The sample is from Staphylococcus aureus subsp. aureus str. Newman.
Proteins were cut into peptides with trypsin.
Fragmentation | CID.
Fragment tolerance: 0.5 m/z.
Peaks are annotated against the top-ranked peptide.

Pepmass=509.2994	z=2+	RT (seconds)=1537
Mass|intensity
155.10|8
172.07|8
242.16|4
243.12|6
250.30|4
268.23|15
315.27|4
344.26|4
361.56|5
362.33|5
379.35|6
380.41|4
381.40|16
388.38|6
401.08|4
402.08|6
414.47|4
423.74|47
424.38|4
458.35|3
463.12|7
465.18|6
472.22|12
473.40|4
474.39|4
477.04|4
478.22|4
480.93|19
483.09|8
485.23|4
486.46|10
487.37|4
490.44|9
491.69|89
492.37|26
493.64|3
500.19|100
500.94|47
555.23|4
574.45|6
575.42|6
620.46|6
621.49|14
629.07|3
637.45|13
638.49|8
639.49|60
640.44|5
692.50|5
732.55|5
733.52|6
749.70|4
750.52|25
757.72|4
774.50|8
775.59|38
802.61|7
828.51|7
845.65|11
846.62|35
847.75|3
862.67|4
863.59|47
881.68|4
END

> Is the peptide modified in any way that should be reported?
Yes, the following: a heavy SILAC label on K4 and a heavy SILAC label on K9.

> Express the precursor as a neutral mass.
1016.584 Da. Working: subtract the proton mass 1.00728 from the m/z, then multiply by 2.

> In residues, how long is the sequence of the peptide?
It has 9 residues.

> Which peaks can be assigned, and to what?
{"y2 +LK[+8.0142]": 268.23, "y3 +L": 381.40, "y5 +EE": 639.49, "y6 +K[+8.0142]": 775.59, "y6 2+": 388.38, "y7 +A": 846.62, "y7 2+": 423.74, "y8 2+ +N": 480.93, "b2 +GN": 172.07, "b3 +A": 243.12, "b4 +K[+8.0142]": 379.35, "b6 +EE": 637.45, "b7 +L": 750.52, "b8 +L": 863.59, "y2-H2O": 250.30, "y4-H2O": 492.37, "y5-H2O": 621.49, "y7-H2O": 828.51, "b2-NH3": 155.10, "b4-NH3": 362.33, "b5-H2O": 490.44, "b6-NH3": 620.46, "b7-H2O": 732.55, "b7-NH3": 733.52, "b8-H2O": 845.65, "prec-H2O 2+": 500.19, "y5 13C": 640.44, "y7 13C": 847.75}

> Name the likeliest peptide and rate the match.
1. GNAK[+8.0142]EELLK[+8.0142] (confidence 99%)

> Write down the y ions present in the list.
y2, y3, y5, y6, y7 and y8.